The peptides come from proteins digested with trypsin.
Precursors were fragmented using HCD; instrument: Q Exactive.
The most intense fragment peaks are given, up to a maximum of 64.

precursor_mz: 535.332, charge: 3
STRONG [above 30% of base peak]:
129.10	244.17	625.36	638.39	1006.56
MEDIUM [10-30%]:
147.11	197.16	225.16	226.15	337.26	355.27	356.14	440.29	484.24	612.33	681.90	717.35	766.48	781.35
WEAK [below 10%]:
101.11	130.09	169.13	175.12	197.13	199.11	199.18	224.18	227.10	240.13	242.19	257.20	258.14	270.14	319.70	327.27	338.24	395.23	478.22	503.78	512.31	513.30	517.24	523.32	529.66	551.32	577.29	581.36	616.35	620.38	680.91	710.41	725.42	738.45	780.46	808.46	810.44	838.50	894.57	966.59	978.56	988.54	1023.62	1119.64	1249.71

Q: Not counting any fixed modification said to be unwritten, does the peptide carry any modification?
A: No, none.

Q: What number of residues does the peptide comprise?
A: 14 residues.

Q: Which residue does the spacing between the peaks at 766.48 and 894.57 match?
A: The gap amounts to 128.09; the matching residue is lysine (K) at residue mass 128.09.

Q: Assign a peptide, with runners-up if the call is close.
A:
1. KLIPEEKKPTPVPK (confidence 99%)

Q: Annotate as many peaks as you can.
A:
y1	147.11
y2	244.17
y4	440.29
y6	638.39
y6^2	319.70
y7	766.48
y8	894.57
y9	1023.62
y9^2	512.31
y11	1249.71
y11^2	625.36
y12^2	681.90
y13^2	738.45
b2	242.19
b3	355.27
b5	581.36
b6	710.41
b7	838.50
b8	966.59
b12^2	680.91
y1-18	129.10
y1-17	130.09
y2-18	226.15
y5-18	523.32
y6-18	620.38
y11-18^2	616.35
b2-18	224.18
b2-17	225.16
b3-18	337.26
b3-17	338.24
b3-18^2	169.13
a1	101.11
a3	327.27
prec-17^3	529.66
internal PV	197.13
internal PT	199.11
internal PE	227.10
internal EK-18	240.13
internal KK	257.20
internal EK	258.14
internal PEE	356.14
internal PTPV	395.23
internal PEEK	484.24
internal PEEKK	612.33

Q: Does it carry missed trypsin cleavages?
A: The number of missed sites is 2: after K1 and K7.